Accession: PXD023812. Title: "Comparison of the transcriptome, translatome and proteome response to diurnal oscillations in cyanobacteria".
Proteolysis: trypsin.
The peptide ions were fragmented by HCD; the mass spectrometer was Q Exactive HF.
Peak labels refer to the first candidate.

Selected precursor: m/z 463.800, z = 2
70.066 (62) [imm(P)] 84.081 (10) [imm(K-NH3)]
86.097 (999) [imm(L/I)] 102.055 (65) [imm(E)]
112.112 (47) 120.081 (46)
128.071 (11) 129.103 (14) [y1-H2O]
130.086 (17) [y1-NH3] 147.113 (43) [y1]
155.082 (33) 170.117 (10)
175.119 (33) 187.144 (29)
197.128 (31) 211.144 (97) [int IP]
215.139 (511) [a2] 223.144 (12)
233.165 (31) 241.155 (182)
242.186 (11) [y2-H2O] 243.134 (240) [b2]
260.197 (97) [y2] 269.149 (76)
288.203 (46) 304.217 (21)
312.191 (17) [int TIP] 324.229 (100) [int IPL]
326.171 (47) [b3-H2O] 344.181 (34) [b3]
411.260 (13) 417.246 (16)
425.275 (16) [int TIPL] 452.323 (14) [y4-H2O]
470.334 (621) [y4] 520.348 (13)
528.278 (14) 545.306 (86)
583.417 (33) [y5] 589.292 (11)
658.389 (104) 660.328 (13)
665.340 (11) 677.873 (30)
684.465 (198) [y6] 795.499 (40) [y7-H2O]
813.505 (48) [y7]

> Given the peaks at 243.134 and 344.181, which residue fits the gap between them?
The gap amounts to 101.047; the matching residue is threonine (T) at residue mass 101.048.

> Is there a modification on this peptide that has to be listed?
No modification to report.

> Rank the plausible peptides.
LETIPLLK, 99%

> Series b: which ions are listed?
b2 and b3.

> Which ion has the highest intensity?
m/z 86.097 represents imm(L/I), namely the immonium ion of leucine or isoleucine.

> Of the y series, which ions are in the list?
y1, y2, y4, y5, y6 and y7.

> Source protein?
Slr5124 protein (slr5124, Q6ZEK6), residues 240 to 247; it is shared, with other genes numbering 8.